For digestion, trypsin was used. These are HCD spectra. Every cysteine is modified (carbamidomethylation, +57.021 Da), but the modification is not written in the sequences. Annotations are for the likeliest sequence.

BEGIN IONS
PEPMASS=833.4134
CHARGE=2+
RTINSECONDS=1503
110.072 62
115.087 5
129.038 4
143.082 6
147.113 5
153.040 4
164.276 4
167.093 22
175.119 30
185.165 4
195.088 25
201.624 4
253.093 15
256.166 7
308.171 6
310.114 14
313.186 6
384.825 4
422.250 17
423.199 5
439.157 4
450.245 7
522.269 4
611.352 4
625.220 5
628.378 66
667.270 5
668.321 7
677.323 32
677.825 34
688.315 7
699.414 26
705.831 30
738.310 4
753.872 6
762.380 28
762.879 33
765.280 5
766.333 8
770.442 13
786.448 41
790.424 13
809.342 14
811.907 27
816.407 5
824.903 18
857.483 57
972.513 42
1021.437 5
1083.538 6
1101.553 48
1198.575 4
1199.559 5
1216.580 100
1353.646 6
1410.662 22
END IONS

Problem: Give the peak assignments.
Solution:
* 110.072 = immonium H
* 115.087 = a1
* 143.082 = b1
* 167.093 = internal GH-CO
* 175.119 = y1
* 195.088 = internal GH
* 253.093 = internal HD
* 256.166 = b2
* 308.171 = internal IGH
* 310.114 = internal GHD
* 313.186 = b3
* 422.250 = a4
* 423.199 = internal IGHD
* 439.157 = internal GHDE
* 450.245 = b4
* 611.352 = y6-NH3
* 628.378 = y6
* 668.321 = y13-H2O++
* 677.323 = y13++
* 677.825 = y13++ iso1
* 699.414 = y7
* 705.831 = y14++
* 762.380 = y15++
* 762.879 = y15++ iso1
* 786.448 = y8
* 809.342 = b7
* 824.903 = precursor-NH3++
* 857.483 = y9
* 972.513 = y10
* 1083.538 = y11-H2O
* 1101.553 = y11
* 1198.575 = y12-H2O
* 1199.559 = y12-NH3
* 1216.580 = y12
* 1353.646 = y13
* 1410.662 = y14

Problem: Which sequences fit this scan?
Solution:
#1 (carb)-VIGHDEDASAPTGVVR [0.90]

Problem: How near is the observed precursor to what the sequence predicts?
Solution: Calculated m/z: 833.4132; error: +0.3 ppm.

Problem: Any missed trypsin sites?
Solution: None were missed.

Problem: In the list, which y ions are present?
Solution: y1, y6, y7, y8, y9, y10, y11, y12, y13, y14 and y15.